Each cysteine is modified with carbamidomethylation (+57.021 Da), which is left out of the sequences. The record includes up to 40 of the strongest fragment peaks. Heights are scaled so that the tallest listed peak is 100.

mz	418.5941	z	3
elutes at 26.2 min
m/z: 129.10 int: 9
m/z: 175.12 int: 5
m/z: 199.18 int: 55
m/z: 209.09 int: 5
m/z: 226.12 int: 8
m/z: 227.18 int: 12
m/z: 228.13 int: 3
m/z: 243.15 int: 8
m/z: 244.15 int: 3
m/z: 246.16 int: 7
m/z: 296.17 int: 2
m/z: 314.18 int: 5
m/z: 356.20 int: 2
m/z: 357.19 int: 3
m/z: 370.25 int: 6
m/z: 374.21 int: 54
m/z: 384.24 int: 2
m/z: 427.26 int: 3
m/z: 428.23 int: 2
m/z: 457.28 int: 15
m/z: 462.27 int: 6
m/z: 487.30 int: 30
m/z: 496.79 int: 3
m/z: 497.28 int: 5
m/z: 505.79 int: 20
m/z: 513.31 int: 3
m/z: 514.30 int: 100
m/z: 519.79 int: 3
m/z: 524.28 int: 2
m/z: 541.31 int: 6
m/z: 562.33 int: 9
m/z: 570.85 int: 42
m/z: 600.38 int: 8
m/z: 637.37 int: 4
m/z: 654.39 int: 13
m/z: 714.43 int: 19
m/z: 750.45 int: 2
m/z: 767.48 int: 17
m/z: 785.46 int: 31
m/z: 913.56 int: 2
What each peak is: 175.12 [y1]; 246.16 [y2]; 374.21 [y3]; 487.30 [y4]; 244.15 [y4++]; 600.38 [y5]; 714.43 [y6]; 785.46 [y7]; 913.56 [y8]; 457.28 [y8++]; 514.30 [y9++]; 570.85 [y10++]; 227.18 [b2]; 654.39 [b6]; 767.48 [b7]; 384.24 [b7++]; 356.20 [y3-H2O]; 357.19 [y3-NH3]; 505.79 [y9-NH3++]; 562.33 [y10-NH3++]; 637.37 [b6-NH3]; 750.45 [b7-NH3]; 199.18 [a2]; 228.13 [internal-IN]; 243.15 [internal-NK]; 314.18 [internal-NKA]; 427.26 [internal-INKA]; 428.23 [internal-NKAN]
Sequences that fit:
1. LINKANLIQAR 0.99
PTMs: none
Formula: C55H100N18O15
Theoretical neutral mass: 1252.7616 Da
Precursor mass error: -0.9 ppm
Intensity explained: 89%

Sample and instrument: Conditions of this sample: run type: standard. Fragmentation was carried out by HCD. Source: synthetic peptides.